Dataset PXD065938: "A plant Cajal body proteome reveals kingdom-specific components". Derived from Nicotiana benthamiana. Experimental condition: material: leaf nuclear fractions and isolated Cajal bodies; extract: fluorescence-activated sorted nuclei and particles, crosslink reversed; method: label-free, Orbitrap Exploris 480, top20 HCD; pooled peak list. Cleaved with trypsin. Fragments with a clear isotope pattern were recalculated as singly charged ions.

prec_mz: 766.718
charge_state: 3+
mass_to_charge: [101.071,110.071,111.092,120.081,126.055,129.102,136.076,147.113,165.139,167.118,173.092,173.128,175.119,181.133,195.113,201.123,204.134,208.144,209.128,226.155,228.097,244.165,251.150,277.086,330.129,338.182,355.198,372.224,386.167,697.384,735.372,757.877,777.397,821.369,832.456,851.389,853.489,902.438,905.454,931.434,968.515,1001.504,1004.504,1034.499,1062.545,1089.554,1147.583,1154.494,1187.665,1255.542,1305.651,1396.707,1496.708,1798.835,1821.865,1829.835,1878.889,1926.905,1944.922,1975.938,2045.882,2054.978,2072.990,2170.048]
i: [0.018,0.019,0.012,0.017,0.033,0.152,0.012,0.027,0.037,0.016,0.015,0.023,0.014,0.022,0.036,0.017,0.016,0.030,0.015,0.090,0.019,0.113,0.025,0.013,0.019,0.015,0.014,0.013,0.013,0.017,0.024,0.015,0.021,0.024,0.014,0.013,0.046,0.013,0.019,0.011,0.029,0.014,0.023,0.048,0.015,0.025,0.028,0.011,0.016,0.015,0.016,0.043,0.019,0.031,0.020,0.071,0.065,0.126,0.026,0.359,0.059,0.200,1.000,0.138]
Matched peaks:
ion	m/z
y1 +K	147.113
y2 +P	244.165
y3 +Q	372.224
y6 +PVE	697.384
y7 +R	853.489
y8 +D	968.515
y12	1396.707
y15 +FYD	1821.865
y16 +G	1878.889
y17 +P	1975.938
y18 +P	2072.990
y19 +P	2170.048
b2 +KP	226.155
b8	902.438
b9 +V	1001.504
b18	2054.978
y1-H2O	129.102
y3-NH3	355.198
y16-NH3(2+)	931.434
b2-H2O	208.144
b2-NH3	209.128
internal PP-CO	167.118
internal PP	195.113
internal AEE	330.129
imm. Q	101.071
imm. F	120.081
imm. Y	136.076
Suggested sequence: KPPPGFYDVAEEDRPVEQPK
ID confidence: 0.99
Modified residues: none; Molecular formula: C104H156N26O33; Intensity explained: 73%; Cleavages seen: 13 of 19; Precursor neutral mass: 2297.132 Da